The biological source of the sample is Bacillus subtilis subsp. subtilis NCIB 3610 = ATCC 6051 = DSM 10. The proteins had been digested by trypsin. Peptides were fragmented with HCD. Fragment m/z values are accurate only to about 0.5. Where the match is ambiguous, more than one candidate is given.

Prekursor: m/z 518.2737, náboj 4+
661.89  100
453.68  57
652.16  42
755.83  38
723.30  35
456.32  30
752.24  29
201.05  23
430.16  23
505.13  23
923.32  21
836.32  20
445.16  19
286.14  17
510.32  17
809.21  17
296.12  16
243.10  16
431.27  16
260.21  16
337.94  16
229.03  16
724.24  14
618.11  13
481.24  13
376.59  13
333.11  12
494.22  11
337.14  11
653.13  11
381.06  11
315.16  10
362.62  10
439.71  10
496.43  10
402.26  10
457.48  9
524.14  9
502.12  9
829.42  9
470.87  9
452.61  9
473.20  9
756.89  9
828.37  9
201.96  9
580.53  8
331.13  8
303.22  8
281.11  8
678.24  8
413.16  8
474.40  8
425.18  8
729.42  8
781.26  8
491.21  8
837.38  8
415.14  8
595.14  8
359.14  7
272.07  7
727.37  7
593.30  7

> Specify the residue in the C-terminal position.
Lysine (K)

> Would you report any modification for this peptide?
No, nothing to report.

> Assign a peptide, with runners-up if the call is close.
* GKFPMGMGGEHLVSWPVIK, firm, 99%

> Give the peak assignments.
260.21 (y2) | 359.14 (y3) | 456.32 (y4) | 729.42 (y6) | 828.37 (y7) | 727.37 (y13++) | 755.83 (y14++) | 333.11 (b3) | 430.16 (b4) | 281.11 (b5++) | 618.11 (b6) | 243.10 (y2-NH3) | 315.16 (b3-H2O) | 413.16 (b4-NH3) | 457.48 (y4 13C)

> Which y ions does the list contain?
y2, y3, y4, y6, y7, y13 and y14.

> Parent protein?
Agmatinase (speB, P70999), residues 102 to 120.

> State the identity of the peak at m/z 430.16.
Peak m/z 430.16 -> b4: the first 4 residues (GKFP), charge 1+.

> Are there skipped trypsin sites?
Yes: after K2 (1 in all).